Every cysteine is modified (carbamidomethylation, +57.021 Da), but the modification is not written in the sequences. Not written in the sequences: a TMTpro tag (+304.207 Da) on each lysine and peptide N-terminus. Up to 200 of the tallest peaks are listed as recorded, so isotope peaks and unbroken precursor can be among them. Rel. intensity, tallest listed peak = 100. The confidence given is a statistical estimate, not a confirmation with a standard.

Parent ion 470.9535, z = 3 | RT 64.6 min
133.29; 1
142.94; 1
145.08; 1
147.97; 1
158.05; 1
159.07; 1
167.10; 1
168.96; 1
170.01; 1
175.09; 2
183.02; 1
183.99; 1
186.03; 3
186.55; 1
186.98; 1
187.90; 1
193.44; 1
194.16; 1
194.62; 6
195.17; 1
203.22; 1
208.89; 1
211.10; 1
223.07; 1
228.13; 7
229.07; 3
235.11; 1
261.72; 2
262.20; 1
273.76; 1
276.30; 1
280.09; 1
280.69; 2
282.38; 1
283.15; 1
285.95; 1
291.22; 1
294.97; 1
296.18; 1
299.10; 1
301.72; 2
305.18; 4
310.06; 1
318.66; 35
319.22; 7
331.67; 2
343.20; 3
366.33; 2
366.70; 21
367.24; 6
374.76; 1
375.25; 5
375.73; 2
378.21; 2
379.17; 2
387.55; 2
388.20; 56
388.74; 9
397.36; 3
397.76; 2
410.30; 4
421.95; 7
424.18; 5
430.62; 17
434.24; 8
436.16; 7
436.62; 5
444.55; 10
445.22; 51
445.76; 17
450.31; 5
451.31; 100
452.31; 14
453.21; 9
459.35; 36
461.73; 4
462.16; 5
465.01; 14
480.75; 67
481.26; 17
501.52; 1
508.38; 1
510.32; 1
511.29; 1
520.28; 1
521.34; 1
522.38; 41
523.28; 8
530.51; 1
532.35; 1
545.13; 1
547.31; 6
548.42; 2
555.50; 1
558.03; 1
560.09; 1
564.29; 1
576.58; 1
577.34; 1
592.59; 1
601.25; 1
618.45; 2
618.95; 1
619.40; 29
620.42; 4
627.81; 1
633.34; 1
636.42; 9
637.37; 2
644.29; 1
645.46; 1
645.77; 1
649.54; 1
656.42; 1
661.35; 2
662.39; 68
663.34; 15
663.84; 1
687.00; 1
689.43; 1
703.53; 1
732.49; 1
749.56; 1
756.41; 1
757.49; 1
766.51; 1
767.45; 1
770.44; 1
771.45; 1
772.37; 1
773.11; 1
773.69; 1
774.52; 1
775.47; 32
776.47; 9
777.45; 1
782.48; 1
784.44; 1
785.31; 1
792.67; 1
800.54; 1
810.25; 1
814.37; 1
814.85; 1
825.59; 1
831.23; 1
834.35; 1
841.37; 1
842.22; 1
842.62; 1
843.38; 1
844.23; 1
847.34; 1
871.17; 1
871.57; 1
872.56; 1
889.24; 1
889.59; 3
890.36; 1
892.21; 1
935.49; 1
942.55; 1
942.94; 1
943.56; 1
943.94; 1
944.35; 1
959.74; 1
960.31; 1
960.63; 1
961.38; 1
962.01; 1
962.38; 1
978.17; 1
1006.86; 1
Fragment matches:
ion	m/z
y2^2+	261.72
y3^2+	318.66
y4^2+	375.25
b4^2+	388.20
b1	434.24
b5^2+	445.22
y1	451.31
y1 13C	452.31
parent-18^3+	465.01
b6^2+	480.75
y2	522.38
y2 13C	523.28
b2	547.31
b2 13C	548.42
y3-18	618.45
y3-17	619.40
y3-17 13C	620.42
y3	636.42
y3 13C	637.37
b3	662.39
b3 13C	663.34
b4	775.47
b4 13C	776.47
b5	889.59
Putative peptide: ELDLNAK, 0.99
Chemical formula: C50[13C]14H109N11[15N]4O19 | Theoretical neutral mass: 1409.8375 Da | Matched intensity: 66% | Backbone bonds with an ion: 6 of 6 | Source protein: 4-aminobutyrate aminotransferase (KY5_5831c, A0A291QGL1) | Observed mass: 1409.839 Da

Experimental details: Organism of origin: Streptomyces formicae. Conditions of this sample: material: whole-cell biomass; medium: SFM agar; time: 5 days growth. Proteolysis was carried out with trypsin. Spectra from Orbitrap Eclipse, fragmentation method CID. Fragments were measured at unit resolution, so match them within 0.5 m/z.